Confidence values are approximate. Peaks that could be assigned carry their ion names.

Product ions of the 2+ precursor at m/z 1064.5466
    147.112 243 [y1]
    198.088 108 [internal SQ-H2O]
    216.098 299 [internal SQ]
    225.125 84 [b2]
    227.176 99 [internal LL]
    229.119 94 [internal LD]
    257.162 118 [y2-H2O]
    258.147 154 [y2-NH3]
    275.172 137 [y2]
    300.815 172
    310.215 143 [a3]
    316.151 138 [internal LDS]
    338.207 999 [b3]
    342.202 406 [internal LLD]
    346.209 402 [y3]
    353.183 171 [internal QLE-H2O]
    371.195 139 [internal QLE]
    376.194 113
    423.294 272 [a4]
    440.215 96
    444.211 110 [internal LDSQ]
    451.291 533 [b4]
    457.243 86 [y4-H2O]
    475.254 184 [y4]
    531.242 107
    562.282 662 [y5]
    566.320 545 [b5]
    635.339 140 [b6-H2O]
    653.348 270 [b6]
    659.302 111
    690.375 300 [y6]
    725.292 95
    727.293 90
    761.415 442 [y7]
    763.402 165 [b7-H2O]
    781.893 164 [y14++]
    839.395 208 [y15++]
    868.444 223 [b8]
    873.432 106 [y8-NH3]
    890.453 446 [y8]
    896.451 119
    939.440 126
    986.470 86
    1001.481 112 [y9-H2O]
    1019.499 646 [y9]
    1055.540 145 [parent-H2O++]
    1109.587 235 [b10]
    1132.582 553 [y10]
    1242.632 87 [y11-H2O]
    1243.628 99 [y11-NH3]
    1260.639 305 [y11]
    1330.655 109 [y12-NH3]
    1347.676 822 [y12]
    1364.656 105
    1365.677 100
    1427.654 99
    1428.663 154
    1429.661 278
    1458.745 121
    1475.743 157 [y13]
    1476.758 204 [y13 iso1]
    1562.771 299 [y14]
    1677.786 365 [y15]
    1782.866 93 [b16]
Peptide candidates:
- (-17.03)-QLLLDSQSQLEEAKSEAQK - 0.99
Calculated mass: 2127.0695 Da
Intensity explained: 87%
Bond coverage: 17 of 18
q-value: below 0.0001
Protein: Ribosome-binding protein 1 (Rrbp1, F1M853)
Taxon: Rattus norvegicus
Residues the ladder does not order: Q1-L2

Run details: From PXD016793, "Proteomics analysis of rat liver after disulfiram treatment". Organism: Rattus norvegicus. Conditions of this sample: strain: Sprague-Dawley; material: liver; treatment: none (standard diet alone); dose: 0 mg/kg body weight; medium: standard diet; time: 12 weeks. Protease for the digest: trypsin. Precursors were fragmented using HCD; instrument: Q Exactive.